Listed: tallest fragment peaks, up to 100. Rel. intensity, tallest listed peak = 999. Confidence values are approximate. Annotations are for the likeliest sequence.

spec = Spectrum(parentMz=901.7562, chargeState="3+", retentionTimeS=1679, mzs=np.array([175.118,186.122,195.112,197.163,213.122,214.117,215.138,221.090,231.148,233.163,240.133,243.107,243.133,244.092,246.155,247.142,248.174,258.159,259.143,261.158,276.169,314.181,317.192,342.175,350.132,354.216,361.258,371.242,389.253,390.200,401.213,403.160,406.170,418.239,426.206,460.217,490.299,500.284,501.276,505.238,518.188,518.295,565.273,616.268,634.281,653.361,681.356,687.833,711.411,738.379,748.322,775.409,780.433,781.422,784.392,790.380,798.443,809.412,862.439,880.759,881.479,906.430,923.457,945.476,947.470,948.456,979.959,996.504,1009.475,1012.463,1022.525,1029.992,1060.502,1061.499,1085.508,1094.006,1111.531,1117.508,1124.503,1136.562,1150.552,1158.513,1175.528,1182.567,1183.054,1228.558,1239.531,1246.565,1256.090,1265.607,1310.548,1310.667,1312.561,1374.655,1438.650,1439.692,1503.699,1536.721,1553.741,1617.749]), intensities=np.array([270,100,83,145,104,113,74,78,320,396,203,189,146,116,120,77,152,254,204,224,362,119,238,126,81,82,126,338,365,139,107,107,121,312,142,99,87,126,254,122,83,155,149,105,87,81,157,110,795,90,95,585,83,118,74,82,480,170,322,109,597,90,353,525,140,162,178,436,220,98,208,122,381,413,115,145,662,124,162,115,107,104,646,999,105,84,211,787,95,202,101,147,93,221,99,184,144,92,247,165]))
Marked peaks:
175.118: y1
186.122: b3-H2O++
243.107: GAN internal
246.155: y2
248.174: a2
258.159: b2-H2O
259.143: b2-NH3
276.169: b2
317.192: y3
342.175: GANV internal
350.132: EYG internal
361.258: a3
371.242: b3-H2O
389.253: b3
390.200: FIE internal
401.213: y4-NH3
406.170: YGAN internal
418.239: y4
490.299: a4
500.284: b4-H2O
501.276: y5-CH4SO
505.238: y9++
518.295: b4
565.273: y5
653.361: a5
681.356: b5
711.411: y7-CH4SO
738.379: b6
775.409: y7
781.422: a7
790.380: b14++
798.443: y8-CH4SO
809.412: b7
862.439: y8
906.430: b8-NH3
923.457: b8
945.476: y9-CH4SO
1009.475: y9
1022.525: b9
1060.502: y10-CH4SO
1061.499: y10-CH4SO M+1
1124.503: y10
1136.562: b10
1175.528: y11-CH4SO
1239.531: y11
1246.565: y12-CH4SO
1265.607: b11
1374.655: y13-CH4SO
1438.650: y13
1503.699: y14-CH4SO
1617.749: y15-CH4SO
Match: KFIEYGANVNEKADDM[Oxidation]SPLM[Oxidation]TAAR
Confidence: 99%
Close rivals: none in contention
Modifications: oxidation on M16 and oxidation on M20; Chemical formula: C115H183N31O40S2; Precursor error: -7.8 ppm; Bond coverage: 20 of 23; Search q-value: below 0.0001; Protein: Ankyrin (Fjoh_2730, A5FGC1); Location: 57-80; Organism: Flavobacterium johnsoniae; Measured neutral mass: 2702.247 Da; Order not shown by the fragments: K1-F2, K12-A13, P18-L19

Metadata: Species of origin: Flavobacterium johnsoniae UW101. Recorded for this sample: strain: UW101; material: soluble fraction; extract: SDS-PAGE gel bands, trypsin digest. The sample was digested using trypsin. The instrument was Orbitrap Fusion Lumos.